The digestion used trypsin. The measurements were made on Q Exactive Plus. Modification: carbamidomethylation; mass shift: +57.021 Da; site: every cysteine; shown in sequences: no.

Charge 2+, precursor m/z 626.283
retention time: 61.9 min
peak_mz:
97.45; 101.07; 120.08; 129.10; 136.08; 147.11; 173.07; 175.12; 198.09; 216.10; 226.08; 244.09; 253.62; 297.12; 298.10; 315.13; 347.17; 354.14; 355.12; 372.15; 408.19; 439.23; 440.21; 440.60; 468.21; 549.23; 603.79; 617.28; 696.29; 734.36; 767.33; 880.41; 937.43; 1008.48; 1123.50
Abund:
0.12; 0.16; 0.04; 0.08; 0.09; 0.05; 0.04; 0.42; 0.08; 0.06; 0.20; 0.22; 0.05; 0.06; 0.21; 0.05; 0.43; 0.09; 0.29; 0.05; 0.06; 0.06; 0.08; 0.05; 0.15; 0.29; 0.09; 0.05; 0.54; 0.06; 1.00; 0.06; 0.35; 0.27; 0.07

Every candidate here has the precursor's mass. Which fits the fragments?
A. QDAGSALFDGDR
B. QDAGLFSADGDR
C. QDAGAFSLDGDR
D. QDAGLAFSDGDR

D, QDAGLAFSDGDR. b and y ions with a match: 9 for A, 10 for B, 9 for C and 12 for D.

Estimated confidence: near certain
Peak identities: 767.33 is y_7, 696.29 is y_6, 347.17 is y_3, 175.12 is y_1, 937.43 is y_9, 355.12 is b_4-17, 549.23 is y_5, 1008.48 is y_10, 244.09 is b_2, 298.10 is b_3-17, 226.08 is b_2-18, 101.07 is a_1, 468.21 is b_5-17, 354.14 is b_4-18, 1123.50 is y_11, 216.10 is a_2, 297.12 is b_3-18, 880.41 is y_8, 372.15 is b_4, 617.28 is precursor-18^2, 315.13 is b_3, 120.08 is imm(F)